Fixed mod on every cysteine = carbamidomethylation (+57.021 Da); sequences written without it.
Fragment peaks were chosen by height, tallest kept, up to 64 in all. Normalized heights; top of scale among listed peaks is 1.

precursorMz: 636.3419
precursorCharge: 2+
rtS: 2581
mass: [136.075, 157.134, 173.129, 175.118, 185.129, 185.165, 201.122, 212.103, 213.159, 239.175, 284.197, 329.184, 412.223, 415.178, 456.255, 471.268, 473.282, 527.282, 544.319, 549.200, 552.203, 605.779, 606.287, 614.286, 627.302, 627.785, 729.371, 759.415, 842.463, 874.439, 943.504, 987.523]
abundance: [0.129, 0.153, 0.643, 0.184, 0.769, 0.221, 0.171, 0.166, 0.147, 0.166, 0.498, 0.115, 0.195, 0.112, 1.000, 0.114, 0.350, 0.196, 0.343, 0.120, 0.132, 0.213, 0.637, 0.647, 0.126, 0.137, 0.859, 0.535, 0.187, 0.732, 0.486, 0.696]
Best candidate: SIQTICLPPSR (0.99)
Elemental formula: C54H94N16O17S
Calculated monoisotopic mass: 1270.6704 Da
Precursor error: -0.9 ppm
Share of listed intensity explained: 36%
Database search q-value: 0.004
Neutral mass: 1270.669 Da
Matched peaks:
173.129,a2+
175.118,y1+
201.122,b2+
329.184,b3+
412.223,b4-H2O+
456.255,y4+
527.282,y9-H2O++
729.371,y6+
842.463,y7+
943.504,y8+
Likely interfering peptide: LAVLDSQAGQIR, charge 2, m/z 635.86; its peaks: b2+ 185.129, b3+ 284.197, y4+ 473.282, y5+ 544.319, y7+ 759.415, y8+ 874.439, y9+ 987.523

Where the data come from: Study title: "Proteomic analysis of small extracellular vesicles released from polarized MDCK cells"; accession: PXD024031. Organism of origin: Canis lupus familiaris. Sample details: strain: MDCK; material: small extracellular vesicles (100,000 g pellet) from conditioned medium; medium: culture medium without fetal bovine serum. The protease used was trypsin. MS/MS acquired on Q Exactive.